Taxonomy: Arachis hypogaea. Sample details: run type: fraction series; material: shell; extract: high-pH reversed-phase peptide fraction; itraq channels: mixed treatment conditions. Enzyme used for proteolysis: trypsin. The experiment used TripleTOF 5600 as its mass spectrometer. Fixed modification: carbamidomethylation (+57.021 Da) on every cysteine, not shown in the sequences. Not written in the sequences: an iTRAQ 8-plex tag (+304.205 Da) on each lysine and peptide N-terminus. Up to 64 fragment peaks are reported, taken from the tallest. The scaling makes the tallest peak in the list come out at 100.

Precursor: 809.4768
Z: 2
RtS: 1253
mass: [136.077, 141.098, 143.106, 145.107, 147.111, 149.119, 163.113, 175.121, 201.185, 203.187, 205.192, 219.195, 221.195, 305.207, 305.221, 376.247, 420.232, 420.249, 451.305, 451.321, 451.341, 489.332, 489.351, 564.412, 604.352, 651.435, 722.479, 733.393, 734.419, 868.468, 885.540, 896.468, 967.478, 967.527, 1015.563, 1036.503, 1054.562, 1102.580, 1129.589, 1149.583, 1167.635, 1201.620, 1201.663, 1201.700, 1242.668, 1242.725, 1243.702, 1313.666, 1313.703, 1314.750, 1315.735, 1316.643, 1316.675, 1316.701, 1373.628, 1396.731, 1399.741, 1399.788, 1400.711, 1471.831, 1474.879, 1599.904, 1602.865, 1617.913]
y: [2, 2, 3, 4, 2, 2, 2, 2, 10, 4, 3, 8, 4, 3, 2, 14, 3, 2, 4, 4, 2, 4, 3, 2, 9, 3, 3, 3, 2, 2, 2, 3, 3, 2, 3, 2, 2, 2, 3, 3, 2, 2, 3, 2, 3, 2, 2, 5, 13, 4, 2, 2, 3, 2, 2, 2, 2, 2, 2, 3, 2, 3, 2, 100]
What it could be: {"AIDEYASLK": "confident"}
Chemical formula: C59[13C]14H120N16[15N]2O22
Error: +9.6 ppm
Share of listed intensity explained: 19%
Bonds covered: 8 of 8
Neutral mass: 1616.939 Da
Peak labels: imm(Y) (136.077); b1 (376.247); y1 (451.321); b2 (489.332); y2 (564.412); b3 (604.352); y3 (651.435); y4 (722.479); b4 (733.393); a5 (868.468); y5 (885.540); b5 (896.468); y7 (1129.589); b8 (1167.635); y8 (1242.668)